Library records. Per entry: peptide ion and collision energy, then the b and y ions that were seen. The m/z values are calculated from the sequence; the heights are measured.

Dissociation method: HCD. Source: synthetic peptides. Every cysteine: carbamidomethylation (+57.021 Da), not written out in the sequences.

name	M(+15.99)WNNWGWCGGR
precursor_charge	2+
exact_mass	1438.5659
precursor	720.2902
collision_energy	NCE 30
│ 质荷比 │ 相对强度 │ 归属 │
│ 1106.458 │ 0.787 │ y9+ │
│ 992.416 │ 0.400 │ y8+ │
│ 878.373 │ 0.374 │ y7+ │
│ 748.287 │ 0.085 │ b5+ │
│ 692.293 │ 1.000 │ y6+ │
│ 635.272 │ 0.278 │ y5+ │
│ 449.193 │ 0.384 │ y4+ │
│ 334.122 │ 0.331 │ b2+ │
│ 289.162 │ 0.352 │ y3+ │
│ 175.119 │ 0.410 │ y1+ │

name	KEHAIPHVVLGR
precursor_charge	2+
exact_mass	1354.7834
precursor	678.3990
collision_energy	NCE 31
│ 质荷比 │ 相对强度 │ 归属 │
│ 1227.696 │ 0.016 │ y11+ │
│ 1181.679 │ 0.006 │ b11+ │
│ 1124.657 │ 0.006 │ b10+ │
│ 1098.653 │ 0.048 │ y10+ │
│ 1011.573 │ 0.011 │ b9+ │
│ 961.594 │ 0.169 │ y9+ │
│ 912.505 │ 0.014 │ b8+ │
│ 890.557 │ 0.171 │ y8+ │
│ 813.437 │ 0.007 │ b7+ │
│ 777.473 │ 1.000 │ y7+ │
│ 680.420 │ 0.031 │ y6+ │
│ 676.378 │ 0.006 │ b6+ │
│ 614.352 │ 0.055 │ y11++ │
│ 579.325 │ 0.305 │ b5+ │
│ 549.830 │ 0.244 │ y10++ │
│ 543.361 │ 0.019 │ y5+ │
│ 481.301 │ 0.004 │ y9++ │
│ 466.241 │ 0.117 │ b4+ │
│ 445.782 │ 0.008 │ y8++ │
│ 444.293 │ 0.034 │ y4+ │
│ 407.222 │ 0.004 │ b7++ │
│ 395.204 │ 0.064 │ b3+ │
│ 389.240 │ 0.013 │ y7++ │
│ 345.224 │ 0.024 │ y3+ │
│ 340.714 │ 0.006 │ y6++ │
│ 258.145 │ 0.031 │ b2+ │
│ 232.140 │ 0.016 │ y2+ │
│ 175.119 │ 0.034 │ y1+ │

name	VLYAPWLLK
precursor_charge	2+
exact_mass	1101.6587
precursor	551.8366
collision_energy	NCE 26
│ 质荷比 │ 相对强度 │ 归属 │
│ 1003.598 │ 0.077 │ y8+ │
│ 956.560 │ 0.002 │ b8+ │
│ 890.513 │ 1.000 │ y7+ │
│ 843.476 │ 0.003 │ b7+ │
│ 730.392 │ 0.002 │ b6+ │
│ 727.450 │ 0.217 │ y6+ │
│ 656.413 │ 0.308 │ y5+ │
│ 559.360 │ 0.009 │ y4+ │
│ 544.313 │ 0.001 │ b5+ │
│ 502.302 │ 0.032 │ y8++ │
│ 447.260 │ 0.022 │ b4+ │
│ 445.760 │ 0.037 │ y7++ │
│ 376.223 │ 0.081 │ b3+ │
│ 373.281 │ 0.023 │ y3+ │
│ 364.229 │ 0.005 │ y6++ │
│ 328.710 │ 0.050 │ y5++ │
│ 260.197 │ 0.015 │ y2+ │
│ 213.160 │ 0.509 │ b2+ │
│ 147.113 │ 0.018 │ y1+ │

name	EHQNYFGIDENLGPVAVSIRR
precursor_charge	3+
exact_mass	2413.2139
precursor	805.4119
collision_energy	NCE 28
│ 质荷比 │ 相对强度 │ 归属 │
│ 1233.517 │ 0.019 │ b10+ │
│ 1104.474 │ 0.026 │ b9+ │
│ 1074.563 │ 1.000 │ y19++ │
│ 1010.534 │ 0.788 │ y18++ │
│ 953.513 │ 0.376 │ y17++ │
│ 871.981 │ 0.863 │ y16++ │
│ 819.342 │ 0.087 │ b6+ │
│ 798.447 │ 0.676 │ y15++ │
│ 769.936 │ 0.073 │ y14++ │
│ 713.394 │ 0.209 │ y13++ │
│ 672.274 │ 0.112 │ b5+ │
│ 655.881 │ 0.409 │ y12++ │
│ 591.359 │ 0.087 │ y11++ │
│ 531.336 │ 0.016 │ y4+ │
│ 509.210 │ 0.056 │ b4+ │
│ 477.796 │ 0.111 │ y9++ │
│ 449.285 │ 0.081 │ y8++ │
│ 395.167 │ 0.263 │ b3+ │
│ 351.224 │ 0.023 │ y6++ │
│ 267.109 │ 0.783 │ b2+ │
│ 175.119 │ 0.075 │ y1+ │

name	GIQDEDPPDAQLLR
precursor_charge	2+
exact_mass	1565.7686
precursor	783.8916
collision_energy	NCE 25
│ 质荷比 │ 相对强度 │ 归属 │
│ 1396.670 │ 0.011 │ y12+ │
│ 1392.664 │ 0.012 │ b13+ │
│ 1279.580 │ 0.010 │ b12+ │
│ 1268.612 │ 0.135 │ y11+ │
│ 1166.496 │ 0.010 │ b11+ │
│ 1153.585 │ 0.060 │ y10+ │
│ 1038.438 │ 0.014 │ b10+ │
│ 1024.542 │ 0.197 │ y9+ │
│ 967.400 │ 0.005 │ b9+ │
│ 909.515 │ 1.000 │ y8+ │
│ 852.373 │ 0.002 │ b8+ │
│ 812.462 │ 0.094 │ y7+ │
│ 755.321 │ 0.020 │ b7+ │
│ 715.410 │ 0.018 │ y6+ │
│ 698.839 │ 0.128 │ y12++ │
│ 658.268 │ 0.176 │ b6+ │
│ 600.383 │ 0.054 │ y5+ │
│ 543.241 │ 0.072 │ b5+ │
│ 529.346 │ 0.031 │ y4+ │
│ 512.775 │ 0.007 │ y9++ │
│ 455.261 │ 0.165 │ y8++ │
│ 414.198 │ 0.062 │ b4+ │
│ 406.735 │ 0.004 │ y7++ │
│ 401.287 │ 0.035 │ y3+ │
│ 299.171 │ 0.132 │ b3+ │
│ 288.203 │ 0.031 │ y2+ │
│ 175.119 │ 0.036 │ y1+ │
│ 171.113 │ 0.067 │ b2+ │

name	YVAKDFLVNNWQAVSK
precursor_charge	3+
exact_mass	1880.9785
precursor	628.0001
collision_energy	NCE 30
│ 质荷比 │ 相对强度 │ 归属 │
│ 1420.722 │ 0.026 │ y12+ │
│ 1164.605 │ 0.112 │ b10+ │
│ 1158.627 │ 0.053 │ y10+ │
│ 1050.562 │ 0.083 │ b9+ │
│ 1045.542 │ 0.297 │ y9+ │
│ 946.474 │ 0.847 │ y8+ │
│ 936.519 │ 0.296 │ b8+ │
│ 859.965 │ 0.060 │ y15++ │
│ 837.451 │ 1.000 │ b7+ │
│ 832.431 │ 0.488 │ y7+ │
│ 810.431 │ 0.339 │ y14++ │
│ 775.394 │ 0.053 │ b13++ │
│ 774.912 │ 0.025 │ y13++ │
│ 724.366 │ 0.374 │ b6+ │
│ 718.388 │ 0.599 │ y6+ │
│ 675.846 │ 0.062 │ b11++ │
│ 582.806 │ 0.032 │ b10++ │
│ 577.298 │ 0.108 │ b5+ │
│ 532.309 │ 0.526 │ y5+ │
│ 523.275 │ 0.140 │ y9++ │
│ 473.741 │ 0.024 │ y8++ │
│ 419.229 │ 0.029 │ b7++ │
│ 416.719 │ 0.019 │ y7++ │
│ 404.250 │ 0.429 │ y4+ │
│ 362.687 │ 0.019 │ b6++ │
│ 359.698 │ 0.042 │ y6++ │
│ 334.176 │ 0.034 │ b3+ │
│ 333.213 │ 0.197 │ y3+ │
│ 263.139 │ 0.427 │ b2+ │
│ 234.145 │ 0.609 │ y2+ │
│ 147.113 │ 0.152 │ y1+ │

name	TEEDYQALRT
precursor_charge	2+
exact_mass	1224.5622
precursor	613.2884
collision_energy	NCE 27
│ 质荷比 │ 相对强度 │ 归属 │
│ 1124.522 │ 0.039 │ y9+ │
│ 1106.511 │ 0.022 │ b9+ │
│ 995.479 │ 0.823 │ y8+ │
│ 950.410 │ 0.010 │ b8+ │
│ 866.437 │ 0.341 │ y7+ │
│ 837.326 │ 0.022 │ b7+ │
│ 766.289 │ 0.021 │ b6+ │
│ 751.410 │ 0.274 │ y6+ │
│ 638.230 │ 0.039 │ b5+ │
│ 588.346 │ 0.351 │ y5+ │
│ 562.765 │ 0.019 │ y9++ │
│ 553.759 │ 0.082 │ b9++ │
│ 498.243 │ 0.024 │ y8++ │
│ 475.167 │ 0.139 │ b4+ │
│ 460.288 │ 0.403 │ y4+ │
│ 433.722 │ 0.002 │ y7++ │
│ 389.251 │ 0.179 │ y3+ │
│ 376.208 │ 0.017 │ y6++ │
│ 360.140 │ 0.139 │ b3+ │
│ 294.677 │ 0.005 │ y5++ │
│ 276.167 │ 0.271 │ y2+ │
│ 231.098 │ 1.000 │ b2+ │
│ 120.066 │ 0.014 │ y1+ │

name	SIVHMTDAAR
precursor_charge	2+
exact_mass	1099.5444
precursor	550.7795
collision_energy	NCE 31
│ 质荷比 │ 相对强度 │ 归属 │
│ 926.440 │ 0.009 │ b9+ │
│ 900.436 │ 0.274 │ y8+ │
│ 855.403 │ 0.016 │ b8+ │
│ 801.367 │ 0.616 │ y7+ │
│ 784.366 │ 0.057 │ b7+ │
│ 669.339 │ 0.012 │ b6+ │
│ 664.308 │ 0.772 │ y6+ │
│ 568.291 │ 0.059 │ b5+ │
│ 533.268 │ 0.340 │ y5+ │
│ 507.263 │ 0.037 │ y9++ │
│ 450.721 │ 0.500 │ y8++ │
│ 437.251 │ 0.151 │ b4+ │
│ 432.220 │ 0.047 │ y4+ │
│ 401.187 │ 1.000 │ y7++ │
│ 392.687 │ 0.010 │ b7++ │
│ 317.193 │ 0.215 │ y3+ │
│ 300.192 │ 0.038 │ b3+ │
│ 246.156 │ 0.014 │ y2+ │
│ 201.123 │ 0.328 │ b2+ │
│ 175.119 │ 0.091 │ y1+ │

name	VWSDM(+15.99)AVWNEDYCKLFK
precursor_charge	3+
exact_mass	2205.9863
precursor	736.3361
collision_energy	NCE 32
│ 质荷比 │ 相对强度 │ 归属 │
│ 1572.752 │ 0.048 │ y12+ │
│ 1501.714 │ 0.134 │ y11+ │
│ 1402.646 │ 1.000 │ y10+ │
│ 1216.567 │ 0.580 │ y9+ │
│ 1102.524 │ 0.300 │ y8+ │
│ 1054.466 │ 0.076 │ y16++ │
│ 973.481 │ 0.325 │ y7+ │
│ 961.427 │ 0.354 │ y15++ │
│ 917.911 │ 0.050 │ y14++ │
│ 858.454 │ 0.343 │ y6+ │
│ 805.355 │ 0.050 │ b7+ │
│ 786.879 │ 0.121 │ y12++ │
│ 751.361 │ 0.161 │ y11++ │
│ 706.286 │ 0.249 │ b6+ │
│ 701.827 │ 0.229 │ y10++ │
│ 695.391 │ 0.302 │ y5+ │
│ 608.787 │ 0.070 │ y9++ │
│ 535.360 │ 0.160 │ y4+ │
│ 487.244 │ 0.079 │ y7++ │
│ 407.265 │ 0.199 │ y3+ │
│ 373.187 │ 0.057 │ b3+ │
│ 294.181 │ 0.470 │ y2+ │
│ 286.155 │ 0.619 │ b2+ │
│ 147.113 │ 0.412 │ y1+ │

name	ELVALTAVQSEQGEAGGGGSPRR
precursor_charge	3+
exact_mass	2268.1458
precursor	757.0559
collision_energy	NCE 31
│ 质荷比 │ 相对强度 │ 归属 │
│ 1014.017 │ 0.348 │ y21++ │
│ 964.483 │ 0.744 │ y20++ │
│ 928.964 │ 0.517 │ y19++ │
│ 872.422 │ 1.000 │ y18++ │
│ 821.898 │ 0.449 │ y17++ │
│ 786.380 │ 0.325 │ y16++ │
│ 736.845 │ 0.220 │ y15++ │
│ 672.816 │ 0.115 │ y14++ │
│ 629.300 │ 0.025 │ y13++ │
│ 564.779 │ 0.025 │ y12++ │
│ 413.239 │ 0.086 │ b4+ │
│ 342.202 │ 0.107 │ b3+ │
│ 243.134 │ 0.358 │ b2+ │
│ 175.119 │ 0.071 │ y1+ │

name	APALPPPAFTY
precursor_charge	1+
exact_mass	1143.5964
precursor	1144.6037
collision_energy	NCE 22
│ 质荷比 │ 相对强度 │ 归属 │
│ 1073.567 │ 0.005 │ y10+ │
│ 976.514 │ 0.008 │ y9+ │
│ 963.530 │ 0.038 │ b10+ │
│ 905.477 │ 0.039 │ y8+ │
│ 862.482 │ 0.048 │ b9+ │
│ 792.393 │ 1.000 │ y7+ │
│ 715.414 │ 0.025 │ b8+ │
│ 695.340 │ 0.050 │ y6+ │
│ 644.377 │ 0.003 │ b7+ │
│ 598.287 │ 0.006 │ y5+ │
│ 547.324 │ 0.018 │ b6+ │
│ 450.271 │ 0.032 │ b5+ │
│ 353.218 │ 0.009 │ b4+ │
│ 240.134 │ 0.003 │ b3+ │
│ 169.097 │ 0.002 │ b2+ │